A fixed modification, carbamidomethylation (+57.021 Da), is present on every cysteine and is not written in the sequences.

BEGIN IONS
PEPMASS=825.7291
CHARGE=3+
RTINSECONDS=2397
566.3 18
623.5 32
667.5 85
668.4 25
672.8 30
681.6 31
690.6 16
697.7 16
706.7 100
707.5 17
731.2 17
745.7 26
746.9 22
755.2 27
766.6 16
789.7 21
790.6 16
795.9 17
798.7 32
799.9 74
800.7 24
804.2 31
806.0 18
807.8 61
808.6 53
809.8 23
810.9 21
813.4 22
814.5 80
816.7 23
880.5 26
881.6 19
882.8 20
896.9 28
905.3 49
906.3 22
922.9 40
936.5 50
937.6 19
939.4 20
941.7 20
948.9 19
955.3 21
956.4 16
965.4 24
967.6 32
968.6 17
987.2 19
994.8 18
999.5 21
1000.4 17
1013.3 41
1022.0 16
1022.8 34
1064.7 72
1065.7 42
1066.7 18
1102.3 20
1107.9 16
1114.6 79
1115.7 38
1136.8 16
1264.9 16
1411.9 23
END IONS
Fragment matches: 566.3 -> y4, 667.5 -> y5, 766.6 -> y6, 880.5 -> y7, 967.6 -> y8, 1114.6 -> y9, 1411.9 -> y12, 706.7 -> y12++, 690.6 -> b6, 936.5 -> b8, 1064.7 -> b9, 681.6 -> b12++, 755.2 -> b13++, 798.7 -> b14++, 905.3 -> b16++, 1013.3 -> b18++, 789.7 -> b14-H2O++, 668.4 -> y5 iso1, 881.6 -> y7 iso1, 937.6 -> b8 iso1, 968.6 -> y8 iso1, 1065.7 -> b9 iso1, 1115.7 -> y9 iso1
Match: WGNKGFFVQPTVFSNVTDEM(ox)R
ID confidence: 99%
Error: -1.4 ppm
Intensity explained: 45%
Cleavages seen: 10 of 20
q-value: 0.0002
Observed mass: 2474.165 Da
Order not fixed by the main ion series: W1-F6, F7-V8, P10-V12, E19-R21

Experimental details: In terms of species, the sample is from Mus musculus. Retinas lysed in 8 M urea/ammonium bicarbonate, reduced, alkylated, trypsin digested, C18 desalted; nanoLC (BioZen Peptide XB-C18) with positive ESI on LTQ Orbitrap Velos Pro, data-dependent CID MS/MS, label-free quantification. The peptides come from proteins digested with trypsin. The data come from LTQ Orbitrap Velos. MS2 resolution: low (0.5 m/z tolerance).